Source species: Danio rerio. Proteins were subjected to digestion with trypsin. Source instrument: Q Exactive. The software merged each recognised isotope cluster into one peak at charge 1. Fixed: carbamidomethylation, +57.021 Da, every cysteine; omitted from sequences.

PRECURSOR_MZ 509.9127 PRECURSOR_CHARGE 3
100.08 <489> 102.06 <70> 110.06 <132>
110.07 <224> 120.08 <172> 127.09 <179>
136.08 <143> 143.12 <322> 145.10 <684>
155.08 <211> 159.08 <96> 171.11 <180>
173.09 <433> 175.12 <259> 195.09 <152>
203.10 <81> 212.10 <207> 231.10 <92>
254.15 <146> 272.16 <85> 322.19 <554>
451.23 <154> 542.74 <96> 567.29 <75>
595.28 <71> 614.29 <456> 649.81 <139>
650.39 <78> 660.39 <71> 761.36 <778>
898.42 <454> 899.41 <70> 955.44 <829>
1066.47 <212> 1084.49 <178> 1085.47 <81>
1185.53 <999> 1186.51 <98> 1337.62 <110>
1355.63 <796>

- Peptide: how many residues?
  13 residues.

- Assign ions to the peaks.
  175.12 y1 +R, 322.19 y2 +F, 451.23 y3 +E, 614.29 y4 +Y, 761.36 y5 +F, 898.42 y6 +H, 955.44 y7 +G, 1084.49 y8 +E, 542.74 y8^2, 1185.53 y9 +T, 649.81 y10^2 +L, 1355.63 y11 +G, 173.09 b2 +AT, 1066.47 y8-H2O, 1337.62 y11-H2O, 155.08 b2-H2O, 212.10 b3-H2O, 145.10 a2, 143.12 GL-CO internal, 159.08 TG internal, 171.11 GL internal, 195.09 GH internal, 203.10 TE-CO internal, 231.10 TE internal, 254.15 TGL-H2O internal, 272.16 TGL internal, 102.06 immonium E, 110.07 immonium H, 120.08 immonium F, 136.08 immonium Y

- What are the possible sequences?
  1. ATGLTEGHFYEFR, secure

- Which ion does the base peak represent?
  For m/z 1185.53, the assignment is y9: the last 9 residues (TEGHFYEFR), charge 1+.

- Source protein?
  Titin isoform X1 (ttn.2, A0AC58GHF7), residues 23661 to 23673.